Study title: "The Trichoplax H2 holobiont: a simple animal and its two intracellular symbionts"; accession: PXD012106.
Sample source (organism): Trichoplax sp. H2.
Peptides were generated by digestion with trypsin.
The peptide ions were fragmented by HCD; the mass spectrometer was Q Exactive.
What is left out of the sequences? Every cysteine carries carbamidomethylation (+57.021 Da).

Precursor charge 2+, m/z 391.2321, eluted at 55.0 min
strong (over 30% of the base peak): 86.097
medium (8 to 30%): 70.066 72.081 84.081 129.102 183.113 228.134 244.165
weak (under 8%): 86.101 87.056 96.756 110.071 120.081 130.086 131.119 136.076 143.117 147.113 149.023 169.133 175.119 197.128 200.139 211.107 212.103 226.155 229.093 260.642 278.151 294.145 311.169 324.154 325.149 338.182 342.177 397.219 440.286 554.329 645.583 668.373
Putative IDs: {"LNNPVPK": "99%"}
Mods: none; Formula: C35H60N10O10; Calculated monoisotopic mass: 780.4494 Da; Explained intensity: 83%; Backbone bonds with an ion: 5 of 6; Source protein: Death domain-containing protein (TRIADDRAFT_59584, B3S5E1); Position in protein: 100-106; Precursor neutral mass: 780.450 Da; Residues whose order the peaks leave open: P4-V5
Assigned peaks:
* 70.066 = imm. P
* 72.081 = imm. V
* 84.081 = imm. K-NH3
* 86.097 = imm. L/I
* 87.056 = imm. N
* 129.102 = y1-H2O
* 130.086 = y1-NH3
* 147.113 = y1
* 169.133 = int. PV-CO
* 197.128 = int. PV
* 200.139 = a2
* 211.107 = b2-NH3
* 212.103 = int. NP
* 226.155 = y2-H2O
* 228.134 = b2
* 229.093 = int. NN
* 244.165 = y2
* 311.169 = int. NPV
* 325.149 = b3-NH3
* 342.177 = b3
* 440.286 = y4
* 554.329 = y5
* 668.373 = y6